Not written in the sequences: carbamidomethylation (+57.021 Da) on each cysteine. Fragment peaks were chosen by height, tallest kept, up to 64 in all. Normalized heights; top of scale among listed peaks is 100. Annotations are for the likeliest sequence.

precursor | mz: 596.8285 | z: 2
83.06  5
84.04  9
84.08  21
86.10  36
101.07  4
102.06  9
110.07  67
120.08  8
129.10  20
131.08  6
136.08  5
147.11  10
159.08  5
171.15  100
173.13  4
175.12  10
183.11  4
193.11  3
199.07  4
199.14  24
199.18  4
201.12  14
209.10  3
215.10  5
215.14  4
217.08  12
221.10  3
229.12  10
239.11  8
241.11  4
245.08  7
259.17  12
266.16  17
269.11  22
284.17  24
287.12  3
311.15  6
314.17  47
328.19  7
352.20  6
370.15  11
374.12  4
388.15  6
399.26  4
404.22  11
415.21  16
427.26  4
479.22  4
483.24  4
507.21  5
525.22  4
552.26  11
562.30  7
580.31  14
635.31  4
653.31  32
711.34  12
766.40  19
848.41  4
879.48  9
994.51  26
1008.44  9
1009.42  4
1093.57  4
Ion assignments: y(1) = 147.11, y(2) = 284.17, y(3) = 415.21, y(5) = 653.31, y(6) = 766.40, y(7) = 879.48, y(8) = 994.51, y(9) = 1093.57, b(2) = 199.14, b(3) = 314.17, b(4) = 427.26, y(1)-H2O = 129.10, y(2)-H2O = 266.16, y(5)-H2O = 635.31, a(2) = 171.15, a(4) = 399.26, DL-CO internal = 201.12, VD internal = 215.10, IT internal = 215.14, TH-H2O internal = 221.10, DL internal = 229.12, TH internal = 239.11, HM-CO internal = 241.11, HM internal = 269.11, VDL internal = 328.19, ITH internal = 352.20, THM internal = 370.15, ITHM internal = 483.24, THMH internal = 507.21, K-NH3 immonium = 84.08, L/I immonium = 86.10, H immonium = 110.07
First choice: VVDLITHMHK, 99%
PTMs: none
Mass error: -0.8 ppm
Share of listed intensity explained: 73%
Bonds covered: 8 of 9
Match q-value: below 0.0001
From protein: Glyceraldehyde-3-phosphate dehydrogenase (P20287)
Protein positions: 325-334
Measured neutral mass: 1191.642 Da

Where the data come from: The analysed material came from Schistosoma mansoni. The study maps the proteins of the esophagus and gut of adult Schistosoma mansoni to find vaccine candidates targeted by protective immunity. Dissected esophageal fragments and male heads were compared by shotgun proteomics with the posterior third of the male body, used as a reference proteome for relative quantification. Protease used: trypsin.